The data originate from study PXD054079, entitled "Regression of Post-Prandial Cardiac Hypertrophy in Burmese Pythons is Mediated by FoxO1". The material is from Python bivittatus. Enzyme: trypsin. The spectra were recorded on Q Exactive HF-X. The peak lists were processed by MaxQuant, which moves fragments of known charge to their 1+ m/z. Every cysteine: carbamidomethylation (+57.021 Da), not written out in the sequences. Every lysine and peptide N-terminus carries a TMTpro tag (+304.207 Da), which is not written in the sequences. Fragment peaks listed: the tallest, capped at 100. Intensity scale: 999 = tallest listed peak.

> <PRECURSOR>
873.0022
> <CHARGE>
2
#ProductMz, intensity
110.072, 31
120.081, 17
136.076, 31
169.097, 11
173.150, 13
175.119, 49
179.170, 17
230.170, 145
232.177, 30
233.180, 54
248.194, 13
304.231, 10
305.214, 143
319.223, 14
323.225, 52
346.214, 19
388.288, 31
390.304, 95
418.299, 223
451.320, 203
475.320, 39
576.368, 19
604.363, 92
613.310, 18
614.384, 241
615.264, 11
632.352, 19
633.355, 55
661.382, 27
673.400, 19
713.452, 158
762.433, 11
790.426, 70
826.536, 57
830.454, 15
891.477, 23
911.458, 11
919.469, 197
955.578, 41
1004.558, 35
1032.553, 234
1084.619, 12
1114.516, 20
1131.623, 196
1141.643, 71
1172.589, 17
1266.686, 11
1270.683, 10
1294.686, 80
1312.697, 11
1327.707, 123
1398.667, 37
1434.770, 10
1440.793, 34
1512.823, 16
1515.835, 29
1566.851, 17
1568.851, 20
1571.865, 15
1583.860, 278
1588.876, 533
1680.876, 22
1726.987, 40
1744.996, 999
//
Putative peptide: IGEGEEIVYK
Conf.: very high
Modifications: only the fixed ones
Precursor error: -0.3 ppm
Cleavages seen: 9 of 9
Precursor neutral mass: 1743.990 Da
Order not fixed by the main ion series: none
Labelled peaks: prec (1744.996) | y2 (614.384) | b7 (1032.553) | b1 (418.299) | y1 (451.320) | b6 (919.469) | b8 (1131.623) | y3 (713.452) | whole tag (305.214) | y9 (1327.707) | a1 (390.304) | b3 (604.363) | b9 (1294.686) | y7 (1141.643) | b5 (790.426) | y4 (826.536) | y5 (955.578) | b2 (475.320) | a7 (1004.558) | imm(Y) (136.076) | b4 (661.382) | a6 (891.477) | a3 (576.368) | y6 (1084.619) | a5 (762.433) | a9 (1266.686) | y8 (1270.683)